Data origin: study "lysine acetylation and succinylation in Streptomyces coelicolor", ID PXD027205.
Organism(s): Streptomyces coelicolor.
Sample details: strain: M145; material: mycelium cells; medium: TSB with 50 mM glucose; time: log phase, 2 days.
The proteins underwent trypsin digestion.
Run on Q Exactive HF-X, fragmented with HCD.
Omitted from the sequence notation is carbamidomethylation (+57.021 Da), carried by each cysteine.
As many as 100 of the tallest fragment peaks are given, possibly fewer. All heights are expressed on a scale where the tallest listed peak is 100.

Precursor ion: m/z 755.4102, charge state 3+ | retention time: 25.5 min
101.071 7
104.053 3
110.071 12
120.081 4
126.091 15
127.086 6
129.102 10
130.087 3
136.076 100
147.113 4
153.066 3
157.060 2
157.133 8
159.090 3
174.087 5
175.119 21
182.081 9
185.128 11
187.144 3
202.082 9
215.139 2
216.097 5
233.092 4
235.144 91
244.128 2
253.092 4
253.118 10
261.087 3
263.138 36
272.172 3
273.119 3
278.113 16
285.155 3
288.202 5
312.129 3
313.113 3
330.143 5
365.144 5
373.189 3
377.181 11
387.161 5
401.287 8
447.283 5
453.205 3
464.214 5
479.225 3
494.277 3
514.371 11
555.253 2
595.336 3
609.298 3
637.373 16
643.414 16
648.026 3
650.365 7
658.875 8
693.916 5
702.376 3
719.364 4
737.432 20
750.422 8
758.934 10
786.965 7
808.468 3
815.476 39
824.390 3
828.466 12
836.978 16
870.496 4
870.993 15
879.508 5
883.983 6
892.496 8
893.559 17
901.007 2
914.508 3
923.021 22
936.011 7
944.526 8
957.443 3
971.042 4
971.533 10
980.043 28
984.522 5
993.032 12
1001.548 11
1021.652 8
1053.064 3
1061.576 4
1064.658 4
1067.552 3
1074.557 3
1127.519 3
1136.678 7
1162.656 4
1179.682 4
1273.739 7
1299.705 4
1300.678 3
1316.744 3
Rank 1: unknown